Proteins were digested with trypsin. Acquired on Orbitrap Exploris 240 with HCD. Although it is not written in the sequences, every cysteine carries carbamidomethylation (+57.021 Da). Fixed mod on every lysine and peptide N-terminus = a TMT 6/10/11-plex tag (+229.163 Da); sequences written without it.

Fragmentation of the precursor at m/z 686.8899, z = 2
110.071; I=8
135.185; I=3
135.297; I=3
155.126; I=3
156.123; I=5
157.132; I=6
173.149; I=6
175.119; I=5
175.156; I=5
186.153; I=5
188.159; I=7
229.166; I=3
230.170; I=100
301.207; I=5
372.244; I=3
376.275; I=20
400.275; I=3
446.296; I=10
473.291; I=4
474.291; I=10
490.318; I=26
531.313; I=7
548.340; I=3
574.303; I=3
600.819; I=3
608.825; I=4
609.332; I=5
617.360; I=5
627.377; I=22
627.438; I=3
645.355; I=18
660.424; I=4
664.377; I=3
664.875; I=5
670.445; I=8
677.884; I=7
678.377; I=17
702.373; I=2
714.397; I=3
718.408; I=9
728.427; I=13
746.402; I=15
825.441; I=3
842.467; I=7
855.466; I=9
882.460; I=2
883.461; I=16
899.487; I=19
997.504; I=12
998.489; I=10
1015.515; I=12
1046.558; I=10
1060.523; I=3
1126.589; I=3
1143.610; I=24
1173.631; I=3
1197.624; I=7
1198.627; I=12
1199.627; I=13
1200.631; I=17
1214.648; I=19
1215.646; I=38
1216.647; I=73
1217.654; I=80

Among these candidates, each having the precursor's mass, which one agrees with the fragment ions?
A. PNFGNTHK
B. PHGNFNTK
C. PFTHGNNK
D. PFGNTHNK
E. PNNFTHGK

Best fit: D

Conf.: 99%
Peak annotations: 110.071: immonium H, 230.170: whole tag, 376.275: y1, 446.296: a2, 473.291: y2-NH3, 474.291: b2, 490.318: y2, 531.313: b3, 617.360: a4, 627.377: y3, 645.355: b4, 677.884: parent-H2O 2+, 678.377: parent-NH3 2+, 718.408: a5, 728.427: y4, 746.402: b5, 825.441: y5-NH3, 842.467: y5, 855.466: a6, 882.460: y6-NH3, 883.461: b6, 899.487: y6, 997.504: b7, 1046.558: y7